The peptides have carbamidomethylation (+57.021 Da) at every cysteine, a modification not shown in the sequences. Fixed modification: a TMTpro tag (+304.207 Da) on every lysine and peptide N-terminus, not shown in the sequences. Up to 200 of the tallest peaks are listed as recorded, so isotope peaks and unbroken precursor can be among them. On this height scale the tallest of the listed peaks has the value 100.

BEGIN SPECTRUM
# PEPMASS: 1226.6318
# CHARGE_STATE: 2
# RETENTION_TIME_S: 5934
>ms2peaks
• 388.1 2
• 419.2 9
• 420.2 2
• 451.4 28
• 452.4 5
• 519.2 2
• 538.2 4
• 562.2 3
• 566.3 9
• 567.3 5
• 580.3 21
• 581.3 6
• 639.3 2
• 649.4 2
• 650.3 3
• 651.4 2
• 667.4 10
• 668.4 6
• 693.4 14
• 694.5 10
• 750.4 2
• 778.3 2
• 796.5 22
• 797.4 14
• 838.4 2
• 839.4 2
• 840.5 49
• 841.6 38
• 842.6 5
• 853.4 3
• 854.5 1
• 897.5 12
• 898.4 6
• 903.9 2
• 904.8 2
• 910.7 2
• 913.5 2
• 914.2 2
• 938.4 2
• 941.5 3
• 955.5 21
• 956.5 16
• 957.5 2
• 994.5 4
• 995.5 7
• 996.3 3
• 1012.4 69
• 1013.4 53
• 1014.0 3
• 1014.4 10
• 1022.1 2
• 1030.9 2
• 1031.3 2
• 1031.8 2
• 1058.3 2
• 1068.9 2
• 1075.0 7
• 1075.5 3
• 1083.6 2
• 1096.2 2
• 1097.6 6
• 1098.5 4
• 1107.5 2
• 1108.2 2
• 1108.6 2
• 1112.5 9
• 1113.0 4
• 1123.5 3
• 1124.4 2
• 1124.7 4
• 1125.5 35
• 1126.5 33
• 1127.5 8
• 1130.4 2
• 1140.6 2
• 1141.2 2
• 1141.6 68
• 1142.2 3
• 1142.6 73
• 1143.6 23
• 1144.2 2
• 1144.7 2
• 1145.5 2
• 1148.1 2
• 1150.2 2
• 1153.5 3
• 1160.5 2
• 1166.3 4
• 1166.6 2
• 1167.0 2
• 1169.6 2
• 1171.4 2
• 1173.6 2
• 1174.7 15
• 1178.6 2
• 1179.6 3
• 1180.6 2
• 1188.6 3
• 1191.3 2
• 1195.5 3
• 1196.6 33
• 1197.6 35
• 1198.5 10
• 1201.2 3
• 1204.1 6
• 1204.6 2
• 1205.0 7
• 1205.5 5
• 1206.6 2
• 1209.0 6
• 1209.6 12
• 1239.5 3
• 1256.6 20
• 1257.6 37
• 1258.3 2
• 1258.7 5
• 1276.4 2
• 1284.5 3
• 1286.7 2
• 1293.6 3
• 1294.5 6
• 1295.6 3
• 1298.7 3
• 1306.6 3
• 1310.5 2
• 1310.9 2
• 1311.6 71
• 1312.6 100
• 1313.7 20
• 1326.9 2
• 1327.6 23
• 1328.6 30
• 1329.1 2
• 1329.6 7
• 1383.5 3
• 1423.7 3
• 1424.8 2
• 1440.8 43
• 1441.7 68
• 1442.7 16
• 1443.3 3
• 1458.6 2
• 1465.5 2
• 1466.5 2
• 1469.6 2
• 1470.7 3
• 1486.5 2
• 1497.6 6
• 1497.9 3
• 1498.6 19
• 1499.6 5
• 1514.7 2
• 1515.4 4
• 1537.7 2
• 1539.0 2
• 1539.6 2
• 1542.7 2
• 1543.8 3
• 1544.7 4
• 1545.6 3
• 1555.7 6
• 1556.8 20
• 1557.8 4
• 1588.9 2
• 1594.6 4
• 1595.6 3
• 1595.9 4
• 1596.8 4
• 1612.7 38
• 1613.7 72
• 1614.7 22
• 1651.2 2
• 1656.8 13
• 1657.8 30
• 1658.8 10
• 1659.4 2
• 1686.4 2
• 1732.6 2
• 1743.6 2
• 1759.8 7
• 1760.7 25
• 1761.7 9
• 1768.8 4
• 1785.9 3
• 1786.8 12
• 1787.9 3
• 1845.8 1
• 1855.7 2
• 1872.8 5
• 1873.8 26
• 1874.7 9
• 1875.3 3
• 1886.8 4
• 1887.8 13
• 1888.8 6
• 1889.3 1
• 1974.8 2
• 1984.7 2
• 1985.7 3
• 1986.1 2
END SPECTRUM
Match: NFTETDLADWDFLEK, confident, 99%
Monoisotopic mass: 2451.2455 Da
Precursor mass error: +1.4 ppm
Intensity explained: 41%
Bonds covered: 14 of 14
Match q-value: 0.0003
Source protein: L-fuco-beta-pyranose dehydrogenase (KY5_0904c, A0A291Q2T6)
What each peak is:
419.2  b1
420.2  b1 M+1
451.4  y1
452.4  y1 M+1
538.2  a2
566.3  b2
580.3  y2
581.3  y2 M+1
649.4  b3-18
650.3  b3-17
667.4  b3
693.4  y3
796.5  b4
797.4  b4 M+1
840.5  y4
897.5  b5
898.4  b5 M+1
955.5  y5
956.5  y5 M+1
994.5  b6-18
995.5  b6-17
996.3  b6-17 M+1
1012.4  b6
1013.4  b6 M+1
1097.6  a7
1107.5  b7-18
1125.5  b7
1141.6  y6
1178.6  b8-18
1179.6  b8-17
1180.6  b8-17 M+1
1196.6  b8
1256.6  y7
1293.6  b9-18
1294.5  b9-17
1295.6  b9-17 M+1
1311.6  b9
1327.6  y8
1423.7  y9-17
1424.8  y9-17 M+1
1440.8  y9
1497.6  b10
1537.7  y10-18
1555.7  y10
1594.6  b11-18
1595.6  b11-18 M+1
1612.7  b11
1656.8  y11
1759.8  b12
1785.9  y12
1872.8  b13

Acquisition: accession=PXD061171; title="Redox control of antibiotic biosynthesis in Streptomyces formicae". Sample species: Streptomyces formicae. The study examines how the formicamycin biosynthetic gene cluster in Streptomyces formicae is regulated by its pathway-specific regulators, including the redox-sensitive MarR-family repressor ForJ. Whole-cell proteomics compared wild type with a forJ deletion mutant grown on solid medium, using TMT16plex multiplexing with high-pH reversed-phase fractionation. Recorded for this sample: material: whole-cell biomass; medium: SFM agar; time: 5 days growth. Protein cleavage by trypsin. Instrument used: Orbitrap Eclipse. Fragmentation used: CID. Fragment masses are of low resolution, good to about 0.5 m/z.